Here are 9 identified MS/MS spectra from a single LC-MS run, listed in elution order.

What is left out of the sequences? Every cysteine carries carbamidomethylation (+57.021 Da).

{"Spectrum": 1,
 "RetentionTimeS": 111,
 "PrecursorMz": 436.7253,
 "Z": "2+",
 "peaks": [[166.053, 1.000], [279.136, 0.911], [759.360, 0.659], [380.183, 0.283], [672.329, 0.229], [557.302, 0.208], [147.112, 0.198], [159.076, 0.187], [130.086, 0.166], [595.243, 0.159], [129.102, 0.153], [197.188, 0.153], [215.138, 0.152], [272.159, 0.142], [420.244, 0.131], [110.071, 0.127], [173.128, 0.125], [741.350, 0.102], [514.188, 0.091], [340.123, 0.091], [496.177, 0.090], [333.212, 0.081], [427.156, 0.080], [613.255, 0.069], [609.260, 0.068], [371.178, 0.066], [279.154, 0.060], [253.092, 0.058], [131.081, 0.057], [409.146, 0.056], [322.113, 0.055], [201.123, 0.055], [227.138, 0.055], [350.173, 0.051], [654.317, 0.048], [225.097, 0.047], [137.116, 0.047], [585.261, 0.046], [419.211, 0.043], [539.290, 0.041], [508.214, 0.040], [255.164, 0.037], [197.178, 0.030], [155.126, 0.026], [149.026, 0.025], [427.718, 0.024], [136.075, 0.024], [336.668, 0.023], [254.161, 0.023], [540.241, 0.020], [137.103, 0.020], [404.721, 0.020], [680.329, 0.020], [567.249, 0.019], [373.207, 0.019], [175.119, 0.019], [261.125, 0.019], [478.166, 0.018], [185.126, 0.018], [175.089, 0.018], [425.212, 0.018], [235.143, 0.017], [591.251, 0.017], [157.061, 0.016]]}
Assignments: y1 (147.112), y3 (333.212), y4 (420.244), y5 (557.302), y5++ (279.154), y6 (672.329), y6++ (336.668), y7 (759.360), y7++ (380.183), b2 (201.123), b5 (540.241), y1-H2O (129.102), y1-NH3 (130.086), y5-H2O (539.290), y6-H2O (654.317), y7-H2O (741.350), y7-H2O++ (371.178), b6-H2O (609.260), a2 (173.128), prec-H2O++ (427.718), internal SDH-H2O (322.113), internal SDH (340.123), internal SDHS (427.156), immonium H (110.071)
Peptide matches:
1) ISDHSSVK (firm)
Explained intensity: 44% | Species: Homo sapiens

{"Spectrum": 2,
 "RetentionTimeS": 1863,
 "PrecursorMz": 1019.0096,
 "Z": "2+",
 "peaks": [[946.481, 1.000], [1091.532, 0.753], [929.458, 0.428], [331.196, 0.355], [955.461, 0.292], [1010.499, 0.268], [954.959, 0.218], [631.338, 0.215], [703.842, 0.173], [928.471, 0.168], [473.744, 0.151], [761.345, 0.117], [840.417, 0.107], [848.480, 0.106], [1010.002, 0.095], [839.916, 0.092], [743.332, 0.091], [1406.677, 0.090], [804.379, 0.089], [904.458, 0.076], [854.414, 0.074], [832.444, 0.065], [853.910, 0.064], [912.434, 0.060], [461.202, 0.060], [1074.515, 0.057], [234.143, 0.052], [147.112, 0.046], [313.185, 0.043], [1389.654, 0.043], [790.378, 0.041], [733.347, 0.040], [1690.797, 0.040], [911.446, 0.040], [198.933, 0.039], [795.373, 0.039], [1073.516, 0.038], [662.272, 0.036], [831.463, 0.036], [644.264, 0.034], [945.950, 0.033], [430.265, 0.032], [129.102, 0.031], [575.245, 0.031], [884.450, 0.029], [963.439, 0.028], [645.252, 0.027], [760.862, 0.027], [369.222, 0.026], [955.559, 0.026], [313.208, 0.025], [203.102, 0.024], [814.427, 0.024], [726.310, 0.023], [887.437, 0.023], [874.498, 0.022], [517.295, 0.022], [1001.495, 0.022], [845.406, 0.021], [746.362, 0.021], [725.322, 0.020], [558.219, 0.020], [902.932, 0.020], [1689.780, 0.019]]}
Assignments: y1 (147.112), y2 (234.143), y3 (331.196), y4 (430.265), y5 (517.295), y6 (631.338), y7 (746.362), y10 (1091.532), b2 (313.208), b8 (946.481), b12 (1406.677), b12++ (703.842), b13++ (760.862), b14++ (804.379), b15++ (853.910), b17++ (945.950), y1-H2O (129.102), y3-H2O (313.185), y10-H2O (1073.516), y10-NH3 (1074.515), b7-NH3 (814.427), b8-H2O (928.471), b8-NH3 (929.458), b12-NH3 (1389.654), b14-H2O++ (795.373), b15-NH3 (1689.780), b15-NH3++ (845.406), prec-H2O++ (1010.002), prec-NH3++ (1010.499), internal DPTF (461.202), internal PTFDN (575.245), internal PTFDNS (662.272), b15++ iso1 (854.414)
Peptide matches:
1) RRAFNSVDPTFDNSVPSK (firm)
Explained intensity: 70% | Species: Homo sapiens

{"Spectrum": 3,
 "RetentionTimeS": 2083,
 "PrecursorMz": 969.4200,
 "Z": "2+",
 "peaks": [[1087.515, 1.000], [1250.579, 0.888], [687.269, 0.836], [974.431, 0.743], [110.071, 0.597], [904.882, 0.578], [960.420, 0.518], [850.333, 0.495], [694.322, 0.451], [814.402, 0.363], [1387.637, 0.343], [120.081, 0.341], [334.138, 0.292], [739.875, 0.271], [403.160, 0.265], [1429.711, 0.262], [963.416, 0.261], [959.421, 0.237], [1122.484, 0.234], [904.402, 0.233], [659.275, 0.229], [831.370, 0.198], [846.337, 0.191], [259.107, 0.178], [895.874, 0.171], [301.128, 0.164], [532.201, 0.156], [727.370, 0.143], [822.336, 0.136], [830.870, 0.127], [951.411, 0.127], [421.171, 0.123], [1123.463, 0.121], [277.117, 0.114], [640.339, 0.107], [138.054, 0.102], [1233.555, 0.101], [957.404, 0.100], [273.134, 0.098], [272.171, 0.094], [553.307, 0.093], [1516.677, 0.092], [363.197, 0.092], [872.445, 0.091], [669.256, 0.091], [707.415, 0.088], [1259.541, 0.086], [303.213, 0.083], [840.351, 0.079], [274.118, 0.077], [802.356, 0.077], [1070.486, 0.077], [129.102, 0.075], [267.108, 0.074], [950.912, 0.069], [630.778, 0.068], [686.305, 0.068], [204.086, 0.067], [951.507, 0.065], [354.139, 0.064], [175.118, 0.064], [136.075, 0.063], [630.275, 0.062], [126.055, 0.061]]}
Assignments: y2 (303.213), y4 (553.307), y5 (640.339), y6 (727.370), y7 (814.402), y8 (974.431), y9 (1087.515), y10 (1250.579), y11 (1387.637), y11++ (694.322), y12 (1516.677), y13++ (802.356), y14++ (830.870), y15++ (904.402), y1-H2O (129.102), y8-NH3 (957.404), y9-NH3 (1070.486), y10-NH3 (1233.555), prec-H2O++ (960.420), internal EH (267.108), internal HY-CO (273.134), internal HY (301.128), internal SEH (354.139), internal FGSE (421.171), immonium H (110.071), immonium F (120.081), immonium Y (136.075), y14++ iso1 (831.370)
Peptide matches:
1) [Carbamyl]-SFGSEHYLCSSSSYRK (firm)
Explained intensity: 53% | Species: Homo sapiens

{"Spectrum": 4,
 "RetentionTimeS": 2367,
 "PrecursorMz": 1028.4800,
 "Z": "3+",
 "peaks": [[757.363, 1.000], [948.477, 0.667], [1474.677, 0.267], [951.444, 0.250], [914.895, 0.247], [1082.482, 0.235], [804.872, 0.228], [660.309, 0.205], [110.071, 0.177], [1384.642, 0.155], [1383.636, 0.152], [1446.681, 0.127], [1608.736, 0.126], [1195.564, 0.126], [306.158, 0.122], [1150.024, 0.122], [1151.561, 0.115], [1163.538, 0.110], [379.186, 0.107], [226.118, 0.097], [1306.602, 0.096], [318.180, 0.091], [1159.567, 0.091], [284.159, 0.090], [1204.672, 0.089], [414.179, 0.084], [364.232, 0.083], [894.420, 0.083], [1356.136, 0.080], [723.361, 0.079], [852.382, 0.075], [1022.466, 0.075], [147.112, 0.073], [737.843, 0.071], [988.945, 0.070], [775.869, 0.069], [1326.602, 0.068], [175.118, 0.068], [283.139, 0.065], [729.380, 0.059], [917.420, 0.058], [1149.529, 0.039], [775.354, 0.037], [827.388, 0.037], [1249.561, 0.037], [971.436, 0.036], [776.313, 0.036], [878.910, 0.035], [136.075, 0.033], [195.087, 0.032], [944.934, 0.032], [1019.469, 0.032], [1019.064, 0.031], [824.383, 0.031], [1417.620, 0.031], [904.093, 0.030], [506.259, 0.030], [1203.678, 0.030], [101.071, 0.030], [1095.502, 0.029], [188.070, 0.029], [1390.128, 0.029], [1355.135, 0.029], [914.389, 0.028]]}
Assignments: y1 (175.118), y2 (306.158), y5 (660.309), y6 (757.363), y6++ (379.186), y7 (894.420), y8 (951.444), y9 (1082.482), y10 (1195.564), y11 (1326.602), y12 (1383.636), y14 (1608.736), y14++ (804.872), y17++ (917.420), y25++ (1355.135), b12 (1249.561), b15 (1474.677), b15++ (737.843), b18++ (878.910), b23++ (1163.538), a15 (1446.681), prec-NH3+++ (1022.466), internal GH (195.087), internal PQ (226.118), internal QGP (283.139), internal MQGP (414.179), immonium Q (101.071), immonium H (110.071), y12 iso1 (1384.642)
Peptide matches:
1) GMQGPPGPRENQGPAPQGMIMGHPPQEMR isolated at M+1 (good)
Explained intensity: 60% | Species: Homo sapiens

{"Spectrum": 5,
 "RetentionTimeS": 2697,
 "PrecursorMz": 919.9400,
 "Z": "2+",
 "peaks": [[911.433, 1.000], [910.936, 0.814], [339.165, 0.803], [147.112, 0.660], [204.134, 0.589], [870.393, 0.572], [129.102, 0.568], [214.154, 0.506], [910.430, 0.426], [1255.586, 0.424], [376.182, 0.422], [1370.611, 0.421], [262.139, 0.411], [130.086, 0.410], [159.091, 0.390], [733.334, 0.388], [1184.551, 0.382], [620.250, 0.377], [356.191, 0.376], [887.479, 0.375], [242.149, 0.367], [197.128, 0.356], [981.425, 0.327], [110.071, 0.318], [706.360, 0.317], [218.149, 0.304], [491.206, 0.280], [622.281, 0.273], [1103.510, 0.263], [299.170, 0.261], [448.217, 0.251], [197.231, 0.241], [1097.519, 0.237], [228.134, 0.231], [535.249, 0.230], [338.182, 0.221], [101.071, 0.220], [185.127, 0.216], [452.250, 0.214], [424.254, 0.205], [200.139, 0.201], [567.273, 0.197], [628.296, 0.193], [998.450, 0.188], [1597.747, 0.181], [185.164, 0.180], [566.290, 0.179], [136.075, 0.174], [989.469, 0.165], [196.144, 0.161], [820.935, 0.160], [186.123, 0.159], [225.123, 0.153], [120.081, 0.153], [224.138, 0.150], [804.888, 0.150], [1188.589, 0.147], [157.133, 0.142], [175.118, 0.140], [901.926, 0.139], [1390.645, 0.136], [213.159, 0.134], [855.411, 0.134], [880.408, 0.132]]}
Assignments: y1 (147.112), y2 (204.134), y4 (376.182), y5 (491.206), y6 (620.250), y7 (733.334), y8 (870.393), y9 (998.450), y10 (1097.519), y11 (1184.551), y12 (1255.586), y12++ (628.296), y13 (1370.611), y15 (1597.747), b2 (242.149), b3 (356.191), y1-H2O (129.102), y1-NH3 (130.086), y2-H2O (186.123), y9-NH3 (981.425), b2-H2O (224.138), b2-NH3 (225.123), b3-H2O (338.182), b3-NH3 (339.165), b4-NH3 (452.250), b5-H2O (566.290), b5-NH3 (567.273), a1 (101.071), a2 (214.154), prec-H2O++ (910.936), prec-NH3++ (911.433), internal LN-CO (200.139), internal LN (228.134), immonium H (110.071)
Peptide matches:
1) QLNLDASVQHLEDGDGK (firm)
Explained intensity: 65% | Species: Homo sapiens

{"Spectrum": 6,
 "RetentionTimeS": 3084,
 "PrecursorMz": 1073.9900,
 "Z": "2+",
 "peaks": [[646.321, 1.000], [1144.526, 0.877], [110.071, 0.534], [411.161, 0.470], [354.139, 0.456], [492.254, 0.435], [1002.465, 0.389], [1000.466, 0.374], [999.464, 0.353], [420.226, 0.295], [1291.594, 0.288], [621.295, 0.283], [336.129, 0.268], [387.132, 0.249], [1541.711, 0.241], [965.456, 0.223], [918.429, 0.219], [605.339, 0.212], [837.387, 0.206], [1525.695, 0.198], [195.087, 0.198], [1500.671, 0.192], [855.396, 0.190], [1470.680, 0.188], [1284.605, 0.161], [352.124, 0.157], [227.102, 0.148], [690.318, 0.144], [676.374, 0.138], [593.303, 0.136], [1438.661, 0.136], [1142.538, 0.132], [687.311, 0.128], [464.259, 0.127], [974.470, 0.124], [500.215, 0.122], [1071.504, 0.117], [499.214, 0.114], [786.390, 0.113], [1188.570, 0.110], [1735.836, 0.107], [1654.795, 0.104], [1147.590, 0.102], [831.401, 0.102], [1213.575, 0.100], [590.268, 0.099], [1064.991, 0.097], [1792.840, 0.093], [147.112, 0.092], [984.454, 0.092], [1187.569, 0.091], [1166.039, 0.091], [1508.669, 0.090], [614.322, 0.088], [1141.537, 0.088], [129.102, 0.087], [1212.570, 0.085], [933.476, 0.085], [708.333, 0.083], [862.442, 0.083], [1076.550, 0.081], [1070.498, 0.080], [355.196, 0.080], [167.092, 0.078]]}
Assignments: y1 (147.112), y3 (420.226), y5 (646.321), y7 (831.401), y8 (918.429), y10 (1144.526), y11 (1291.594), y12 (1438.661), y13 (1525.695), y15 (1735.836), y16 (1792.840), y17++ (965.456), b3 (354.139), b4 (411.161), b6 (621.295), b7 (708.333), b8 (855.396), b9 (1002.465), b14 (1500.671), y1-H2O (129.102), y13-NH3 (1508.669), b3-H2O (336.129), b7-H2O (690.318), b8-H2O (837.387), b9-H2O (984.454), a6 (593.303), a9 (974.470), prec-NH3++ (1064.991), internal HG-CO (167.092), internal HG (195.087), internal PE (227.102), internal GPIS (355.196), internal PEC (387.132), internal PESGQ (499.214), internal PECL (500.215), immonium H (110.071)
Peptide matches:
1) SEHGPISFFPESGQPECLK isolated at M+1 (good)
Explained intensity: 67% | Species: Homo sapiens

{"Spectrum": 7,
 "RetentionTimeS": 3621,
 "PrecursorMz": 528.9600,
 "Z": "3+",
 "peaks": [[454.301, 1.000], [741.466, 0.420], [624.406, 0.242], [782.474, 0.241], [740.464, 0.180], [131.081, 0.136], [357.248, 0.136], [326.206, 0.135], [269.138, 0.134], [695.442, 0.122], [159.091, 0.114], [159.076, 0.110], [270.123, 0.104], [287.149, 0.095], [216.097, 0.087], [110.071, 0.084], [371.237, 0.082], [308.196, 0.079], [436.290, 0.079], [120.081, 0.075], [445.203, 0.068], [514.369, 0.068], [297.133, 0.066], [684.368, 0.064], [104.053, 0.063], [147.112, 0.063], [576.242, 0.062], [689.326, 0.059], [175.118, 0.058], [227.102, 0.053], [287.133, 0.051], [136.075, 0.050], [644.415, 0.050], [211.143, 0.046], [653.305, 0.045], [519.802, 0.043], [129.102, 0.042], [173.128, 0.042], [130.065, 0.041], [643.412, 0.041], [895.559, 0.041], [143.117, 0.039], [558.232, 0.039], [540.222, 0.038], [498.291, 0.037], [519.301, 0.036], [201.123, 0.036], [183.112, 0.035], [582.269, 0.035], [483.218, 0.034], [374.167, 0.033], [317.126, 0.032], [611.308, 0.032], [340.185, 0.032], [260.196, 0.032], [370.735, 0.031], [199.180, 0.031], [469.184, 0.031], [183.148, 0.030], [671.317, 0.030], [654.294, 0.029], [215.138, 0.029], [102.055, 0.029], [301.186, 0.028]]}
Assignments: y1 (147.112), y2 (260.196), y3 (357.248), y4 (454.301), y6 (624.406), y7 (695.442), y8 (782.474), y9 (895.559), b2 (159.076), b4 (374.167), b5 (445.203), b6 (576.242), b7 (689.326), y1-H2O (129.102), y4-H2O (436.290), b6-H2O (558.232), b7-H2O (671.317), a2 (131.081), internal IS-CO (173.128), internal IS-H2O (183.112), internal LP-CO (183.148), internal IS (201.123), internal LP (211.143), internal TN (216.097), internal TNA (287.133), internal LPP (308.196), internal NAM (317.126), immonium M (104.053)
Peptide matches:
1) ASTNAMLISAGLPPLK isolated at M+1 (good)
Explained intensity: 55% | Species: Homo sapiens

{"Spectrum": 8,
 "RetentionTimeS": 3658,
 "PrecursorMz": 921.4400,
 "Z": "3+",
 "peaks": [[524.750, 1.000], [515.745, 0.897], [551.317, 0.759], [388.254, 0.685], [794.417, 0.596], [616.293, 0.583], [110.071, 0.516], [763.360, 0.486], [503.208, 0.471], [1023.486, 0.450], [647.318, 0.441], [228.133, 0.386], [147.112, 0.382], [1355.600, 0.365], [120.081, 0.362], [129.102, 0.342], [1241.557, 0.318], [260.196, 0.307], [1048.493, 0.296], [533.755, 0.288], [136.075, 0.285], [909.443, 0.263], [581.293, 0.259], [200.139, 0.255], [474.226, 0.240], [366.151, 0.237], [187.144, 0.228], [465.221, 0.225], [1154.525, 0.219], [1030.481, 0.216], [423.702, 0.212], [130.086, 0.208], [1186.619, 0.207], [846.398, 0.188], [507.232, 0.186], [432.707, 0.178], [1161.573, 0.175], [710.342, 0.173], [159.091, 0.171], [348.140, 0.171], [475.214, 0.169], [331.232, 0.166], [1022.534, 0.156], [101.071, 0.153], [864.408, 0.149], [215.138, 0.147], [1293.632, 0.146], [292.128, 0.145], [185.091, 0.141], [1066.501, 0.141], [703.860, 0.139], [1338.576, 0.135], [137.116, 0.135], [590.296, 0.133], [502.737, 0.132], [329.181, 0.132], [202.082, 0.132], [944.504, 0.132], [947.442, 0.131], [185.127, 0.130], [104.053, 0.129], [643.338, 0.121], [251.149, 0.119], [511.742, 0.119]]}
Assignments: y1 (147.112), y2 (260.196), y3 (331.232), y4 (388.254), y5 (551.317), y7 (794.417), y8 (909.443), y9 (1023.486), y10 (1154.525), y11 (1241.557), y12 (1355.600), b3 (366.151), b4 (503.208), b5 (616.293), b6 (763.360), b7 (864.408), b7++ (432.707), b9 (1066.501), b9++ (533.755), b10++ (590.296), b11 (1293.632), b11++ (647.318), b12++ (703.860), y1-H2O (129.102), y1-NH3 (130.086), y12-NH3 (1338.576), b3-H2O (348.140), b7-H2O (846.398), b7-H2O++ (423.702), b8-H2O (947.442), b8-H2O++ (474.226), b9-H2O (1048.493), b9-H2O++ (524.750), b10-H2O (1161.573), b10-H2O++ (581.293), a4 (475.214), internal AL (185.127), internal TI-CO (187.144), internal IN-CO (200.139), internal NS (202.082), internal TI (215.138), internal IN (228.133), internal HL (251.149), internal YGA (292.128), internal TIN (329.181), immonium M (104.053), immonium H (110.071), immonium F (120.081), immonium Y (136.075), immonium W (159.091)
Peptide matches:
1) NNHHLFTTTINLNSMNDGWYGALK isolated at M+1 (good)
Explained intensity: 83% | Species: Homo sapiens

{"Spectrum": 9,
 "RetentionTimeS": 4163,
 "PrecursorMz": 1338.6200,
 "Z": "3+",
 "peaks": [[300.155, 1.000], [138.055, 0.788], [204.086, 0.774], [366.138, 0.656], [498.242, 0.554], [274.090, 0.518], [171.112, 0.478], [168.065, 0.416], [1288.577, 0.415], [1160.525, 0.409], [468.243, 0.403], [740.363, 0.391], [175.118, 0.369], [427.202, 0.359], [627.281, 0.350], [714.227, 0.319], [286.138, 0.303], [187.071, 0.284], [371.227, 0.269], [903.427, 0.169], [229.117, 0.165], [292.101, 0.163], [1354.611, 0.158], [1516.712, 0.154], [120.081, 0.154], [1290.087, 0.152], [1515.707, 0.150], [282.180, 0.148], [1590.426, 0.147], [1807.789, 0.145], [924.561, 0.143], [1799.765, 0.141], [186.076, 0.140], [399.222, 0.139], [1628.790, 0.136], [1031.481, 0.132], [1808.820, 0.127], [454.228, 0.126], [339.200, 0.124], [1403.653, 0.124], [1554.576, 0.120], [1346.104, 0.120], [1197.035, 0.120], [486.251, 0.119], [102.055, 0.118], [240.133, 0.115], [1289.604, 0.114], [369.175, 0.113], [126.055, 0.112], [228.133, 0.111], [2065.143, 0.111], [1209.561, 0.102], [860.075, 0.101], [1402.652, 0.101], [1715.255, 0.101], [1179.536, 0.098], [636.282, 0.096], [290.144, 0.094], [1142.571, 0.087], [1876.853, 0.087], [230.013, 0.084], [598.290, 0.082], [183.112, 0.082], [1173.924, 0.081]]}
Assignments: y1 (175.118), y2 (290.144), y3 (427.202), y4 (498.242), y5 (627.281), y6 (740.363), y7 (903.427), y8 (1031.481), y9 (1160.525), y10 (1288.577), y12 (1515.707), y13 (1628.790), y21++ (1290.087), y23++ (1403.653), y30++ (1807.789), b2 (171.112), b3 (300.155), b4 (399.222), b5 (486.251), y10-NH3++ (636.282), b5-H2O (468.243), a4 (371.227), internal GE (187.071), internal VQ (228.133), internal EV (229.117), internal GEV (286.138), immonium E (102.055), immonium F (120.081), y12 iso1 (1516.712)
Peptide matches:
1) LGEVSVESENYVQAVEEFQSCLNLQEQYLEAHDR isolated at M+1 (good)
Explained intensity: 53% | Species: Homo sapiens

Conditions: Species: Homo sapiens. The sample: strain: HEK293; material: cells; extract: total proteome; method: SILAC labelling; fraction: 09. Proteolytic enzyme: trypsin. Fragmentation technique: HCD.